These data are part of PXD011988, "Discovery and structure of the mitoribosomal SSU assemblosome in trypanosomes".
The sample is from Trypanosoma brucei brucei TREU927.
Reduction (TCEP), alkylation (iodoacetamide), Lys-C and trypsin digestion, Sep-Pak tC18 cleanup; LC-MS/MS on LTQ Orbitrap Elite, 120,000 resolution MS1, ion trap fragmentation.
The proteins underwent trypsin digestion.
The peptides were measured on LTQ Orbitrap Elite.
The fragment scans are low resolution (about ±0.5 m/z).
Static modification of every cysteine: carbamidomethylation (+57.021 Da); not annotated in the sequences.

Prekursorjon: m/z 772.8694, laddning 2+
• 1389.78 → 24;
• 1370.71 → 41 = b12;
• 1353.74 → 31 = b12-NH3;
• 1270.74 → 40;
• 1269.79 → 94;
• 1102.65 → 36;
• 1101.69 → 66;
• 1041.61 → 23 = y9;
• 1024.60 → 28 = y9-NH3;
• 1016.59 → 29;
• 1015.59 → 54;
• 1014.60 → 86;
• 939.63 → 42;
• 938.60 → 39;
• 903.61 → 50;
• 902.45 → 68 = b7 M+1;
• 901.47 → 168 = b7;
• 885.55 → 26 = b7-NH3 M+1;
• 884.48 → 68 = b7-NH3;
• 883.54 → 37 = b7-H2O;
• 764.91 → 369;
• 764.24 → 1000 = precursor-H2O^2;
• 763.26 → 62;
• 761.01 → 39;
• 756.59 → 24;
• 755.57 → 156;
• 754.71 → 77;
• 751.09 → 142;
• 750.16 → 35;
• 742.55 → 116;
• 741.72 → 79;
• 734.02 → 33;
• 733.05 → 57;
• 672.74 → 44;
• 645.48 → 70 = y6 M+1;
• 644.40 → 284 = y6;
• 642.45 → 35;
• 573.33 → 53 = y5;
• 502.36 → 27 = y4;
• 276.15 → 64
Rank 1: QVYLPYDAAPTER with a sodium ion in place of a proton (+21.982 Da) (unlocalised)
Chance of being right: 0.90
Other candidates: -
Measured neutral mass: 1543.724 Da